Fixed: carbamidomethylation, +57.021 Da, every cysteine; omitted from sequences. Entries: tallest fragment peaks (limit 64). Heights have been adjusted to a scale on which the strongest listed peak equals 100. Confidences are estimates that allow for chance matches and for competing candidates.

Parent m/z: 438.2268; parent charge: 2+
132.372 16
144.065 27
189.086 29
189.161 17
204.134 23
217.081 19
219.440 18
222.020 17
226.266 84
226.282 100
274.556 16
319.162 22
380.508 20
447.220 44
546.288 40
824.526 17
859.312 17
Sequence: DTLVGADGK (confidence 99%)
Modifications: none; Formula: C36H62N10O15; Matched intensity: 34%; Bond coverage: 5 of 8; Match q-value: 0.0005; From protein: Aconitate hydratase, mitochondrial (CHLRE_01g042750v5, A0A2K3E7I5); Organism: Chlamydomonas reinhardtii
Matched peaks: a2 at 189.086, y2 at 204.134, b2 at 217.081, y3 at 319.162, y5 at 447.220, y6 at 546.288

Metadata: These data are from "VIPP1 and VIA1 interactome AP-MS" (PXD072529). The study's record names Synechocystis sp. PCC 6803 and Chlamydomonas reinhardtii. The study identifies interaction partners of the chloroplast protein VIA1 and the thylakoid remodelling factor VIPP1, using FLAG and anti-VIPP1 co-immunoprecipitation with mass spectrometry in Chlamydomonas reinhardtii under standard and high light, in wild type and via1 backgrounds, with bead-only or untagged controls. A FLAG IP of a tagged VIA1 ortholog in Synechocystis sp. PCC 6803 tests conservation. Conditions of this sample: extract: co-immunoprecipitation eluate, in-gel trypsin digest. Cleavage enzyme: trypsin. Note that fragmentation was by HCD.